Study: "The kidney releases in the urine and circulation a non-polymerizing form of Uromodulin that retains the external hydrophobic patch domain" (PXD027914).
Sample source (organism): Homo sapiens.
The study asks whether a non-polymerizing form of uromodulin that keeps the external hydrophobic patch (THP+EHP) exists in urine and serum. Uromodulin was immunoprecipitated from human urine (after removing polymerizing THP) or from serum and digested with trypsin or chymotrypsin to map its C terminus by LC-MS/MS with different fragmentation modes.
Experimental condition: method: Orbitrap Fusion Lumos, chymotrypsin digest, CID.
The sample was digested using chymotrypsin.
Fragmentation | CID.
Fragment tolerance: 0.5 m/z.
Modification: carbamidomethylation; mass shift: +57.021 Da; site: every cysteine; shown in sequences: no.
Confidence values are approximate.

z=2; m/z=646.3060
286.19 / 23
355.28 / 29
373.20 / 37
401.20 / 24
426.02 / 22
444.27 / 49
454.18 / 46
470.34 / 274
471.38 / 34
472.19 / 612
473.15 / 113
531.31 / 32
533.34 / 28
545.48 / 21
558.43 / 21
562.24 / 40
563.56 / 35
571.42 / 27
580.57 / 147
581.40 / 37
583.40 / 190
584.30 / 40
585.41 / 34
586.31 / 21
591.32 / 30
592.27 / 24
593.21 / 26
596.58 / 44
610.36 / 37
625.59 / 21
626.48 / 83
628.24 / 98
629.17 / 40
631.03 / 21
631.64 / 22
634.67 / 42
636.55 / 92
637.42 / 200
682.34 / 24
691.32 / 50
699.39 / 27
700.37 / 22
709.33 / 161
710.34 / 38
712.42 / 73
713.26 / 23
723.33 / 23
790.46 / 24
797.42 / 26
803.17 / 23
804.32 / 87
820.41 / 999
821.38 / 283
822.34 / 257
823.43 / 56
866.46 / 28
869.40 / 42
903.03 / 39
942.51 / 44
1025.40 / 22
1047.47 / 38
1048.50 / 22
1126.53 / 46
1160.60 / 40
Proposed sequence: ADADVPLDDLTF
Match confidence: very strong, 99%
Other possibilities: nothing close
Modifications: none
Elemental formula: C57H86N12O22
Theoretical neutral mass: 1290.5980 Da
Error: -0.4 ppm
Intensity explained: 49%
Bond coverage: 7 of 11
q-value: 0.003
Protein: FRAS1-related extracellular matrix protein 2 (FREM2, Q5SZK8)
Taxon: Homo sapiens
Termini: one end was not made by the enzyme
Order not shown by the fragments: A1-D4, D9-L10
Peak labels: y7 820.41 | b5 472.19 | y7 isotope 821.38 | parent-H2O++ 637.42 | b5 isotope 473.15 | a5 444.27 | b11 1126.53 | b5-H2O 454.18 | b4 373.20 | y5 610.36 | b4-H2O 355.28 | b8 797.42 | b7 682.34 | y6 723.33 | b10 1025.40